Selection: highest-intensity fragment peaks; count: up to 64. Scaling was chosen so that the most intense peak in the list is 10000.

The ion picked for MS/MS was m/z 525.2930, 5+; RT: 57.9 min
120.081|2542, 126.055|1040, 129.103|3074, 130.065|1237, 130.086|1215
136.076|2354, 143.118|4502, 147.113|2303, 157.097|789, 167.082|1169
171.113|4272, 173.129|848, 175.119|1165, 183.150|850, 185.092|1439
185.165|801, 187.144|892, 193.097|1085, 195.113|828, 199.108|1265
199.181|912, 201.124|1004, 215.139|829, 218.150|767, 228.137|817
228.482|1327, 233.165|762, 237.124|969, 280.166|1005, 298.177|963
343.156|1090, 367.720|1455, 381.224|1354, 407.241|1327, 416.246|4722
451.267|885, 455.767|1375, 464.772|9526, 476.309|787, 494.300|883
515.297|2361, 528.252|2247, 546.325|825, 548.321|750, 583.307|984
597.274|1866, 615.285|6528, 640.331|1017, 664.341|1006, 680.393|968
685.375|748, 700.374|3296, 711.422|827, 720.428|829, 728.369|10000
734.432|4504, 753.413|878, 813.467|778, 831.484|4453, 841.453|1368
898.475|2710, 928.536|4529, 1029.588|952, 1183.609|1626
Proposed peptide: RAQGDSLLGLGDPSLLTPPPGAKPHK (fairly confident, 90%)
Chemical formula: C116H192N34O35
Monoisotopic mass: 2621.4289 Da
Precursor mass error: -0.1 ppm
Share of listed intensity explained: 78%
Bond coverage: 12 of 25
Protein match: Zinc finger protein 629 (ZNF629, Q9UEG4)
Residues: 545-570
Species: Homo sapiens
Measured neutral mass: 2621.429 Da
Matched peaks:
  147.113 y1
  381.224 y3
  734.432 y7
  367.720 y7++
  831.484 y8
  416.246 y8++
  928.536 y9
  464.772 y9++
  1029.588 y10
  515.297 y10++
  720.428 y14++
  528.252 b5
  615.285 b6
  728.369 b7
  841.453 b8
  898.475 b9
  1183.609 b12
  129.103 y1-H2O
  130.086 y1-NH3
  711.422 y14-H2O++
  597.274 b6-H2O
  583.307 b12-H2O++
  700.374 a7
  143.118 int LG-CO
  157.097 int PS-CO
  167.082 int PS-H2O
  171.113 int LG
  173.129 int SL-CO
  185.092 int PS
  187.144 int LT-CO
  195.113 int PP
  199.108 int TP
  201.124 int SL
  215.139 int LT
  228.137 int GLG
  280.166 int PSL-H2O
  298.177 int PSL
  451.267 int PPGAK
  548.321 int PPPGAK

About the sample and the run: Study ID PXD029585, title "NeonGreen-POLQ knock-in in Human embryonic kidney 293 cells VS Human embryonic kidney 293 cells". Sample species: Homo sapiens. Sample conditions: strain: HEK-293T; material: nuclear extract; extract: mNeonGreen-Trap immunoprecipitation. Enzymatic digestion was performed using trypsin. Spectra were acquired by HCD fragmentation; the instrument was Orbitrap Exploris 480.